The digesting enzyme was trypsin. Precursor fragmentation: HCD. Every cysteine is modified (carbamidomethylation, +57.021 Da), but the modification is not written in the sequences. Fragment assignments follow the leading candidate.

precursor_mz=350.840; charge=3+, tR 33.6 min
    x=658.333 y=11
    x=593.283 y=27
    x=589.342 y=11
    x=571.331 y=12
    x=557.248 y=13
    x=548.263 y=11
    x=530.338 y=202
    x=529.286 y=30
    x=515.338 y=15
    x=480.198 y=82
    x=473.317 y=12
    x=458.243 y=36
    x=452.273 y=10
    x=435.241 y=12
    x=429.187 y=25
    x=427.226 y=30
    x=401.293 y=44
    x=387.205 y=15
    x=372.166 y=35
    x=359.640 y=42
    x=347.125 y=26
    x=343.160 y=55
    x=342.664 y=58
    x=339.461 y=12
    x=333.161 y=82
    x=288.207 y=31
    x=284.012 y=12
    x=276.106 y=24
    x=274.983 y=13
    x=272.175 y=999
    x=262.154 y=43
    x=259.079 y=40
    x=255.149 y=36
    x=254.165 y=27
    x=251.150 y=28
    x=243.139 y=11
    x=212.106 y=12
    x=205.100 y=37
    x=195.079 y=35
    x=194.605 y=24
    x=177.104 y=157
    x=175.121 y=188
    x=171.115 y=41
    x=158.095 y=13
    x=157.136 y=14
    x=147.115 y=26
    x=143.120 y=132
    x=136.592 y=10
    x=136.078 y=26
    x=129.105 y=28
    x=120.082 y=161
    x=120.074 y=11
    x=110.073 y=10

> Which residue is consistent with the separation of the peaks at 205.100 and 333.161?
The two peaks differ by 128.061; this matches glutamine (Q), residue mass 128.059.

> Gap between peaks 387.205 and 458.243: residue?
The difference is 71.038, which corresponds to alanine (A), residue mass 71.037.

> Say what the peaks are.
120.082 (imm. F), 136.592 (y2++), 158.095 (y1-NH3), 175.121 (y1), 177.104 (a2), 205.100 (b2), 254.165 (y2-H2O), 255.149 (y2-NH3), 272.175 (y2), 276.106 (internal QM[+15.9949]), 333.161 (b3), 387.205 (y3), 458.243 (y4), 480.198 (b4), 529.286 (b5-CH4SO), 571.331 (y5), 593.283 (b5)

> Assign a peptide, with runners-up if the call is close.
GFQM[+15.9949]LADPR
Match confidence: 0.99